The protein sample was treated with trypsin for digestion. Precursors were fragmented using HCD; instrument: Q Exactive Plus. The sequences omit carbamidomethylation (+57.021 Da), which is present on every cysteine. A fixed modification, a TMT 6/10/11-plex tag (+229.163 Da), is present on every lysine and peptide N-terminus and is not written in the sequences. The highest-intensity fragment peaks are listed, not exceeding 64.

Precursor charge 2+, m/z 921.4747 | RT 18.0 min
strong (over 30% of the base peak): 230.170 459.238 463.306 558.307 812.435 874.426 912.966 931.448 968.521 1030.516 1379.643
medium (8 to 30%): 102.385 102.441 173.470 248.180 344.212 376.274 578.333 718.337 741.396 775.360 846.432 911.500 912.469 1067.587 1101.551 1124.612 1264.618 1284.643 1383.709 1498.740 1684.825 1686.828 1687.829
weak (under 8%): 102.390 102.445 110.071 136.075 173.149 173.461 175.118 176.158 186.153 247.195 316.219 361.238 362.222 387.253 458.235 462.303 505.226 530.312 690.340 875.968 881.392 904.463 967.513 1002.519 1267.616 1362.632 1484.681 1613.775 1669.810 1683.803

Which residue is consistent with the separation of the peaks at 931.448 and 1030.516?
With a residue mass of 99.068, valine (V) matches the gap of 99.068.

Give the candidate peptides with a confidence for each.
NDVCGVGVAYDSK
Est. probability: 99%
Other contenders: none in contention

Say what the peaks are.
136.075 = immonium Y, 230.170 = tag ion, 316.219 = a1, 344.212 = b1, 376.274 = y1, 459.238 = b2, 463.306 = y2, 530.312 = a3, 558.307 = b3, 578.333 = y3, 690.340 = a4, 718.337 = b4, 741.396 = y4, 775.360 = b5, 812.435 = y5, 846.432 = a6, 874.426 = b6, 911.500 = y6, 912.469 = precursor-H2O++, 912.966 = precursor-NH3++, 931.448 = b7, 968.521 = y7, 1002.519 = a8, 1030.516 = b8, 1067.587 = y8, 1101.551 = b9, 1124.612 = y9, 1264.618 = b10, 1267.616 = y10-NH3, 1284.643 = y10, 1379.643 = b11, 1383.709 = y11, 1498.740 = y12

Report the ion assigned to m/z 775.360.
m/z 775.360 is assigned as b5, that is, the first 5 residues (NDVCG), charge 1+.